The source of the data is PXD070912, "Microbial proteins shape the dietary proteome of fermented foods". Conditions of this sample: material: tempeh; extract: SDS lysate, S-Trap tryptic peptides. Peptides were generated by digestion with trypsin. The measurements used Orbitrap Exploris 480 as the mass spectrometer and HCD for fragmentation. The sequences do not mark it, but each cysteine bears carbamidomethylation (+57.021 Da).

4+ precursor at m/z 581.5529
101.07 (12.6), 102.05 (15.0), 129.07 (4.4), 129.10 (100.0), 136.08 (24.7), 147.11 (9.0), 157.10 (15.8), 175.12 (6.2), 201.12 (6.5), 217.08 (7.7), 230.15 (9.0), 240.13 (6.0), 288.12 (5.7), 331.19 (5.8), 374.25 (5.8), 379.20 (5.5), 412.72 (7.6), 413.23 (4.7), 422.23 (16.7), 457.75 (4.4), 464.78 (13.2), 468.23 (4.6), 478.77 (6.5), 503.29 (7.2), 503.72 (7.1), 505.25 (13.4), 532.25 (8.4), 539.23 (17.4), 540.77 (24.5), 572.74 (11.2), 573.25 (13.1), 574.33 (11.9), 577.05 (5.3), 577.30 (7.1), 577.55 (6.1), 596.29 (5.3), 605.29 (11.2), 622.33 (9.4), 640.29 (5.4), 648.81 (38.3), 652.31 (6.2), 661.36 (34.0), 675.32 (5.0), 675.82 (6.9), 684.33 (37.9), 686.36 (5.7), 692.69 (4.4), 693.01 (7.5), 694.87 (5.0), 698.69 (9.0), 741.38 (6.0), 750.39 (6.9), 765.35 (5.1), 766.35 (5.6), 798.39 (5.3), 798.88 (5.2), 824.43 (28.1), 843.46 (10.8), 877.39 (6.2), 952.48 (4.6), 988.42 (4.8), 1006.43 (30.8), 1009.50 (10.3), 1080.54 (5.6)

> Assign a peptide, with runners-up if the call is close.
TKEKLQDIASEAGQYSAEKAR, 0.99

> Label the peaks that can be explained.
immonium Q: 101.07
immonium E: 102.05
internal AG: 129.07
immonium Y: 136.08
y_1: 175.12
internal SE: 217.08
b_2: 230.15
internal ASE: 288.12
y_6++: 331.19
y_3: 374.25
y_7++: 412.72
b_7-H2O++: 413.23
b_7++: 422.23
y_8-NH3++: 468.23
b_8++: 478.77
y_4: 503.29
y_9++: 505.25
y_10++: 540.77
y_5: 574.33
precursor-H2O++++: 577.05
precursor-NH3++++: 577.30
precursor-NH3++++ 13C: 577.55
y_11-H2O++: 596.29
y_11++: 605.29
b_11++: 622.33
y_12++: 648.81
y_6: 661.36
y_13-H2O++: 675.32
y_13-NH3++: 675.82
y_13++: 684.33
b_13++: 686.36
y_19+++: 698.69
y_20+++: 741.38
b_14++: 750.39
y_7: 824.43
b_7: 843.46
y_8: 952.48
y_9: 1009.50
y_10: 1080.54

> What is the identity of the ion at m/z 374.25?
It is y_3 at m/z 374.25: the last 3 residues (KAR), charge 1+.